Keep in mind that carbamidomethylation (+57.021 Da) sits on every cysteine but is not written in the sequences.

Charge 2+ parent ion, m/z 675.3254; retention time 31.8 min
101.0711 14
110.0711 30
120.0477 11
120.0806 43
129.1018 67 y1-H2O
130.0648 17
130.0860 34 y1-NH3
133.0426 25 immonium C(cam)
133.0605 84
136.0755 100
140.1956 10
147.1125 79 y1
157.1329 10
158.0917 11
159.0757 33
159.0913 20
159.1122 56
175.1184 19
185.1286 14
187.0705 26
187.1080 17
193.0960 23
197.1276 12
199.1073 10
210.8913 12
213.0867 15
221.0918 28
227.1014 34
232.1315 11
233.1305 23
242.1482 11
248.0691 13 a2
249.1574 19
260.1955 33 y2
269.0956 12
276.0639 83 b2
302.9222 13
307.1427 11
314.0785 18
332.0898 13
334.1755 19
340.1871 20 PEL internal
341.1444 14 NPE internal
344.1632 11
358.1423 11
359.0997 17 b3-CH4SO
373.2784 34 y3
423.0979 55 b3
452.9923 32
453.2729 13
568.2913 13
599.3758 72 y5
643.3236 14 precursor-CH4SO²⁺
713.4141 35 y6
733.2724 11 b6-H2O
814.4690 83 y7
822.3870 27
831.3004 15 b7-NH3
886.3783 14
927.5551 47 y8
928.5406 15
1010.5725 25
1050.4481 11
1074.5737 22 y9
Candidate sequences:
1. DCM[+15.9949]LTNPELLK (confidence 0.99)
Modifications: oxidation on M3 | Molecular formula: C56H96N14O20S2 | Error: -0.3 ppm | Intensity explained: 44% | Bonds covered: 8 of 10 | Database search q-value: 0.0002 | Taxon: Homo sapiens | Neutral mass: 1348.636 Da | Stretches of unproven order: D1-C2, P7-E8

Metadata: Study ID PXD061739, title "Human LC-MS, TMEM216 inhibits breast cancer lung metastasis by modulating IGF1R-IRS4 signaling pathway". Derived from Homo sapiens. The sample: strain: 293FT; material: cells; genotype: Flag-TMEM216 expression; treatment: Flag pull-down, bait TMEM216; extract: anti-Flag affinity eluate, SDS-PAGE gel band. Enzymatic digestion was performed using trypsin. Mass spectrometer Q Exactive, fragmentation HCD.